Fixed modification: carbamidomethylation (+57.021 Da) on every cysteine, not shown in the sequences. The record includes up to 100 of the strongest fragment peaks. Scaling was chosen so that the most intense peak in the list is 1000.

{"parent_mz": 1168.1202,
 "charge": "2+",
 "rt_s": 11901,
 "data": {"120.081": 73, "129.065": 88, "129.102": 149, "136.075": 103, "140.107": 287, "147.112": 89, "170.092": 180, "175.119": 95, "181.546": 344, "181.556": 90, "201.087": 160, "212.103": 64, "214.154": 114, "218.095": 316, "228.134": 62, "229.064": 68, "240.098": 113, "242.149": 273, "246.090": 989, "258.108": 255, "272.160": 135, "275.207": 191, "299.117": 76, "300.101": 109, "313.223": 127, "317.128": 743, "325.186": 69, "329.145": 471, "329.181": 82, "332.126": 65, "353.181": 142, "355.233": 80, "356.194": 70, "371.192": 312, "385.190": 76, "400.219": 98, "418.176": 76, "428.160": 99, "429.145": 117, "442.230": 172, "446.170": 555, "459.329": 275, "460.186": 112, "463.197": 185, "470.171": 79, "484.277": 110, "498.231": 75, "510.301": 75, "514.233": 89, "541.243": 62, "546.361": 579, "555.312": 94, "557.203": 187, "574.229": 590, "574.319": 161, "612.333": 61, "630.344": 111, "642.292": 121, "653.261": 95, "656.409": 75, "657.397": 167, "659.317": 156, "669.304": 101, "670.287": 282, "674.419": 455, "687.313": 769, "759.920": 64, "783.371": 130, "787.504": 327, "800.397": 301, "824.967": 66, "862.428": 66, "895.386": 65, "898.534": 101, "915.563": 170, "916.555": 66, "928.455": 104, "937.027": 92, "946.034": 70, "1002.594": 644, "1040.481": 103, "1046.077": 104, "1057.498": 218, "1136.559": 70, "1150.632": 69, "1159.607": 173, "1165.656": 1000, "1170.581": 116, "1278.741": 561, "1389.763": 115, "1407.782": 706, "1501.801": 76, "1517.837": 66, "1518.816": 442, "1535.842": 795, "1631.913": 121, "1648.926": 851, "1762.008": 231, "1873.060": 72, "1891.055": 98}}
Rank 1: NMAEQIIQEIYSQIQSK[+56.0262]KK [medium]; NMAEQIIQEIYSQIQSKK[+56.0262]K [very low]
Protein match: Transketolase (TKT, P29401); Protein's organism: Homo sapiens
Assignments (first sequence): 129.102 -> y1-H2O; 136.075 -> imm(Y); 147.112 -> y1; 201.087 -> int AE; 214.154 -> int QI-CO; 218.095 -> a2; 229.064 -> b2-NH3; 240.098 -> int EQ-H2O; 242.149 -> int QI; 246.090 -> b2; 258.108 -> int EQ; 272.160 -> int SK[+56.0262]; 275.207 -> y2; 299.117 -> b3-H2O; 300.101 -> b3-NH3; 313.223 -> int K[+56.0262]K; 317.128 -> b3; 329.145 -> int AEQ; 329.181 -> int SQI; 332.126 -> int MAE; 353.181 -> int EQI-H2O; 355.233 -> int QII; 371.192 -> int EQI; 400.219 -> int QSK[+56.0262]; 418.176 -> a4; 428.160 -> b4-H2O; 429.145 -> b4-NH3; 442.230 -> int AEQI; 446.170 -> b4; 459.329 -> y3; 460.186 -> int MAEQ; 484.277 -> int EQII; 546.361 -> y4; 557.203 -> b5-NH3; 574.229 -> b5; 656.409 -> y5-H2O; 657.397 -> y5-NH3; 659.317 -> a6; 669.304 -> b6-H2O; 670.287 -> b6-NH3; 674.419 -> y5; 687.313 -> b6; 783.371 -> b7-NH3; 787.504 -> y6; 800.397 -> b7; 824.967 -> y13²⁺; 898.534 -> y7-NH3; 915.563 -> y7; 928.455 -> b8; 937.027 -> y15-NH3²⁺; 1002.594 -> y8; 1057.498 -> b9; 1159.607 -> precursor-NH3²⁺; 1165.656 -> y9; 1170.581 -> b10; 1278.741 -> y10; 1389.763 -> y11-H2O; 1407.782 -> y11; 1517.837 -> y12-H2O; 1518.816 -> y12-NH3; 1535.842 -> y12; 1631.913 -> y13-NH3; 1648.926 -> y13; 1762.008 -> y14

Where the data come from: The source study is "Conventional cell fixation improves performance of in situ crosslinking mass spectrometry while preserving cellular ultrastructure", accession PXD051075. Species in the dataset: Escherichia coli and Homo sapiens. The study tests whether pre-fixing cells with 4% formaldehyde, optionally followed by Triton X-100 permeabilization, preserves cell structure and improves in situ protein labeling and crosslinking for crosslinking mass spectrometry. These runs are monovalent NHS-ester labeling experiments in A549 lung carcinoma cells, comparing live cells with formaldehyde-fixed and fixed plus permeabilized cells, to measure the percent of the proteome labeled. Conditions of this sample: strain: A549; material: cells; treatment: no fixation; dose: 1 mM labeling reagent; time: 30 min labeling; medium: Ham's F-12K with 10% FBS. Peptides were generated by digestion with trypsin. The measurements used Orbitrap Eclipse as the mass spectrometer and HCD for fragmentation.